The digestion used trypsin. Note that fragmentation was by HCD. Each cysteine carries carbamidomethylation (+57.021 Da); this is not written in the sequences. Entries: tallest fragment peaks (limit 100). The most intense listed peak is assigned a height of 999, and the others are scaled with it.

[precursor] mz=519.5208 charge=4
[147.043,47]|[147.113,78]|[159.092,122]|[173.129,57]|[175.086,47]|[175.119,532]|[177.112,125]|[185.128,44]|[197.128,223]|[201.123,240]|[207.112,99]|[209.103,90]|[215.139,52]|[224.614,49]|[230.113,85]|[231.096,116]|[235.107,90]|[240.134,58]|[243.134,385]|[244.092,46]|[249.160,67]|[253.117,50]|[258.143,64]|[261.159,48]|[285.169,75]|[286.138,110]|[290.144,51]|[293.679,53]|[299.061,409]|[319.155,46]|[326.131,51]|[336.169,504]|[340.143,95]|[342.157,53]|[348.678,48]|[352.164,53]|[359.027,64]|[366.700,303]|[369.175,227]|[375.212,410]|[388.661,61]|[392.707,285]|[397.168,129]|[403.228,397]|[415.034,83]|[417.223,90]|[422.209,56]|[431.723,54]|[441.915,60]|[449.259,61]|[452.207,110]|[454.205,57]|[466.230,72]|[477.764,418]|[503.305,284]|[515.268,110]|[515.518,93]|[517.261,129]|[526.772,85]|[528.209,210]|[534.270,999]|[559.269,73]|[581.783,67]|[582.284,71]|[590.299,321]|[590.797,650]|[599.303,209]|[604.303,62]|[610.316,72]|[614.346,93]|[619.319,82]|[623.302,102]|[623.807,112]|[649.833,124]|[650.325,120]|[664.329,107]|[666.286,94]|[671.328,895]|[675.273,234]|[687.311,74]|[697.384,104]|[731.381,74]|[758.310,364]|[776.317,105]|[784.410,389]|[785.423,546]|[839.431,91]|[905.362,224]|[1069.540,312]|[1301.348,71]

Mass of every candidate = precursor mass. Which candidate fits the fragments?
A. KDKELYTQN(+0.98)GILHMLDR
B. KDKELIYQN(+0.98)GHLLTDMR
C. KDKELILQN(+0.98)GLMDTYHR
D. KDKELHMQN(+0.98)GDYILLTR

Choice A, KDKELYTQN(+0.98)GILHMLDR.

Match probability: 0.98
Ions assigned:
175.119,y1
215.139,int(EL-CO)
230.113,int(TQ)
240.134,int(KE-H2O)
243.134,int(EL)
244.092,int(QN(+0.98))
258.143,int(KE)
286.138,int(N(+0.98)GI)
290.144,y2
336.169,y5^2
392.707,y6^2
403.228,y3
449.259,y7^2
477.764,y8^2
515.268,p-NH3^4
515.518,p-NH3^4+i
526.772,y9-NH3^2
534.270,y4
590.299,y10-H2O^2
590.797,y10-NH3^2
599.303,y10^2
614.346,b5
649.833,y11^2
671.328,y5
784.410,y6
1069.540,y9